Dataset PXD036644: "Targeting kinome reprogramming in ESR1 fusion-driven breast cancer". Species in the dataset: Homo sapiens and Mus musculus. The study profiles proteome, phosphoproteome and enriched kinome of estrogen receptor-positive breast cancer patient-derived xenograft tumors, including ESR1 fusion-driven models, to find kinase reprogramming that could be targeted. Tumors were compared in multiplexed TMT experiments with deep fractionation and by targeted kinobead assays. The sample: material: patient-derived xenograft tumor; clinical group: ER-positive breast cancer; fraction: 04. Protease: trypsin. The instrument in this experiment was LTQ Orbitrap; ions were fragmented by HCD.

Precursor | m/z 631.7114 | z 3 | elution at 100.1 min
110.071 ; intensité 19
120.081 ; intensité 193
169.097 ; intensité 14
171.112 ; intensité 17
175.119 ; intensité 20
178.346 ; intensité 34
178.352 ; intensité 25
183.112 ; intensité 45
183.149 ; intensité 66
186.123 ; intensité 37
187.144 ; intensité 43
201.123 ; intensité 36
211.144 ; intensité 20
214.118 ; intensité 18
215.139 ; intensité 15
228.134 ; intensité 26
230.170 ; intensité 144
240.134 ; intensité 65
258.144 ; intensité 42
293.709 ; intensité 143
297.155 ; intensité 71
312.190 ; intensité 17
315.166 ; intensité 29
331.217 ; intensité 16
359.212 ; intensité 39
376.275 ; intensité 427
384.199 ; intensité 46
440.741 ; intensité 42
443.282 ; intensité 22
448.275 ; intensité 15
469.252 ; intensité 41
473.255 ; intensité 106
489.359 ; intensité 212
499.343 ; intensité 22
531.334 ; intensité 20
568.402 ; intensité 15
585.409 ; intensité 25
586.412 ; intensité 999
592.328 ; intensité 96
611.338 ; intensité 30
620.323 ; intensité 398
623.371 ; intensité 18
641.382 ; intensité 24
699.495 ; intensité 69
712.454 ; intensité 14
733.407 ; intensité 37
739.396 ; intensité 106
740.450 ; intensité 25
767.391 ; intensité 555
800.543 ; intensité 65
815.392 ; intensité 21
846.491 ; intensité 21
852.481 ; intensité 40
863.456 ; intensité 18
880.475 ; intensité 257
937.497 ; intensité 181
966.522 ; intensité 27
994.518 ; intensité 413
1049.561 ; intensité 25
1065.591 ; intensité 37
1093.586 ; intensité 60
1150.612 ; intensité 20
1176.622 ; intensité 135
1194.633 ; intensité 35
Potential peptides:
  [TMT6plex]-ENFFLGGVTLPLK[TMT6plex] [99%]
Mods: a TMT 6/10/11-plex tag on the N-terminus and a TMT 6/10/11-plex tag on K13
Error: -2.8 ppm
Cleavages seen: 12 of 12
Protein match: Phosphatidylinositol 4-phosphate 3-kinase C2 domain-containing subunit alpha (PIK3C2A, O00443)
Order not shown by the fragments: none
Identified fragments: 120.081 [F immonium], 171.112 [LG internal], 183.112 [VT-H2O internal], 183.149 [LP-CO internal], 187.144 [TL-CO internal], 201.123 [VT internal], 211.144 [LP internal], 214.118 [GGV internal], 215.139 [TL internal], 228.134 [LGG internal], 230.170 [cleaved tag], 240.134 [GVT-H2O internal], 258.144 [GVT internal], 293.709 [y3++], 312.190 [TLP internal], 315.166 [GGVT internal], 331.217 [a1], 359.212 [b1], 376.275 [y1], 473.255 [b2], 489.359 [y2], 568.402 [y3-H2O], 586.412 [y3], 592.328 [a3], 620.323 [b3], 699.495 [y4], 739.396 [a4], 767.391 [b4], 800.543 [y5], 852.481 [a5], 863.456 [b5-NH3], 880.475 [b5], 937.497 [b6], 966.522 [a7], 994.518 [b7], 1065.591 [a8], 1093.586 [b8], 1176.622 [b9-H2O], 1194.633 [b9]